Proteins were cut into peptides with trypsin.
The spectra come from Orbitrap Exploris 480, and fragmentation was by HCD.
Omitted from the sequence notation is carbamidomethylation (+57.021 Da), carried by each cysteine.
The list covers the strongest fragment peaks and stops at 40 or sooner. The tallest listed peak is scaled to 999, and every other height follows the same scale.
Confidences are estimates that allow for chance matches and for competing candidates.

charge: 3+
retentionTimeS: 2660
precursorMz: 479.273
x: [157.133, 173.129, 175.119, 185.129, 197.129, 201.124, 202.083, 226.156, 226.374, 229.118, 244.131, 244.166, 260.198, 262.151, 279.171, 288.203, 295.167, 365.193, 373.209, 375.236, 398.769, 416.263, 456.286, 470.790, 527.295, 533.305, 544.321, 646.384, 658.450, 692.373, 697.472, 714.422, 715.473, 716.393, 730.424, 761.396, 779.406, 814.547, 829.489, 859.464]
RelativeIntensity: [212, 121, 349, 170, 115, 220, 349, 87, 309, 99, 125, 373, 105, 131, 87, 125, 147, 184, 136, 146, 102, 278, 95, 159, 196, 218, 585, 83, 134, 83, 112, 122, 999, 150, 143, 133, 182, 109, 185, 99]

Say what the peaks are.
175.119 y1, 288.203 y2, 416.263 y3, 544.321 y4, 859.464 y7, 365.193 b3, 692.373 b6, 779.406 b7, 527.295 y4-NH3, 761.396 b7-H2O

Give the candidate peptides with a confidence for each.
1. LNHLVDSLQQLR [99%]

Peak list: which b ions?
b3, b6 and b7.

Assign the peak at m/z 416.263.
The peak at m/z 416.263 belongs to y3, i.e. the last 3 residues (QLR), charge 1+.

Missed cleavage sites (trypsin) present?
Zero.